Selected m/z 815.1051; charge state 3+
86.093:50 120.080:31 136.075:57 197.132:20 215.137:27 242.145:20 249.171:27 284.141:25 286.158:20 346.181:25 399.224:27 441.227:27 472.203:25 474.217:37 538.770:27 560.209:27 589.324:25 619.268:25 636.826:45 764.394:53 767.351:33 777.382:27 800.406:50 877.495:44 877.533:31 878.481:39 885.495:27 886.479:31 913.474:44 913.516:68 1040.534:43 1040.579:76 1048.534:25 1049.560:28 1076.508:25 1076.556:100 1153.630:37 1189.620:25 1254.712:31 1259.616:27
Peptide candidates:
  NEADRTLIYITLYISEC(+57.02)LKK	probable, 90%
Modifications: carbamidomethylation on C17; Monoisotopic mass: 2442.2828 Da; Backbone bonds with an ion: 7 of 19; Organism: Homo sapiens; Observed mass: 2442.293 Da; Residues whose order the peaks leave open: N1-I8, S15-K20
Fragment assignments: 136.08 imm(Y), 538.77 b9 2+, 636.83 b11-H2O 2+, 764.39 y6, 877.50 y7, 913.47 b8, 1040.53 y8, 1076.56 b9, 1153.63 y9, 1189.62 b10

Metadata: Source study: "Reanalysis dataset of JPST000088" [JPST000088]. The sample was prepared from Homo sapiens. Protease for the digest: trypsin. Data were collected on TripleTOF 5600.